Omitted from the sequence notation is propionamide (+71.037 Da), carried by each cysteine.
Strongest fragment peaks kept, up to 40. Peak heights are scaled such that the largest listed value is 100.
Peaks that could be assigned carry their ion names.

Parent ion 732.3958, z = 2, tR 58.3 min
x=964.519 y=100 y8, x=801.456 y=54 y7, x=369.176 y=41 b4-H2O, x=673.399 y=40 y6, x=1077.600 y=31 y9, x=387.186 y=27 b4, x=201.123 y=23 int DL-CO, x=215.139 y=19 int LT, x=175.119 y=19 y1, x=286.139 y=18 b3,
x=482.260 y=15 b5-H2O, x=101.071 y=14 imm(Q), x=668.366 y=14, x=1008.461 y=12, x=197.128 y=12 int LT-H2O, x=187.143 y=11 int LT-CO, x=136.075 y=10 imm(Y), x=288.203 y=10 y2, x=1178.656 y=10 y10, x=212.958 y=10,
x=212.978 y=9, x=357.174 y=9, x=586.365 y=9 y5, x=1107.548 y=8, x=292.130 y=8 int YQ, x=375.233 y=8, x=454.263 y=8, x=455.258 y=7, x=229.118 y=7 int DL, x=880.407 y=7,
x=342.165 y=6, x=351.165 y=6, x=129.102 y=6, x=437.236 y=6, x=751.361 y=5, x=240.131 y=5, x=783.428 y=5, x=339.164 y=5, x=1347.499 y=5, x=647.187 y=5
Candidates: {"GDLTLYQSNAILR": "99%"}
Elemental formula: C64H106N18O21
Calculated mass: 1462.7780 Da
Error: -0.6 ppm
Backbone bonds with an ion: 8 of 12
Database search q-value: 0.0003
Neutral mass: 1462.777 Da
Specificity: one end was not made by the enzyme

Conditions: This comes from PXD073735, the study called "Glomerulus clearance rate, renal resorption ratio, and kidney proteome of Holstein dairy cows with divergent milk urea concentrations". The origin of the sample is Bos taurus. Sample conditions: strain: German Holstein; material: kidney cortex and medulla; medium: total mixed ration, 15% crude protein. Proteolytic enzyme: trypsin. Tandem mass spectra were obtained on Q Exactive HF.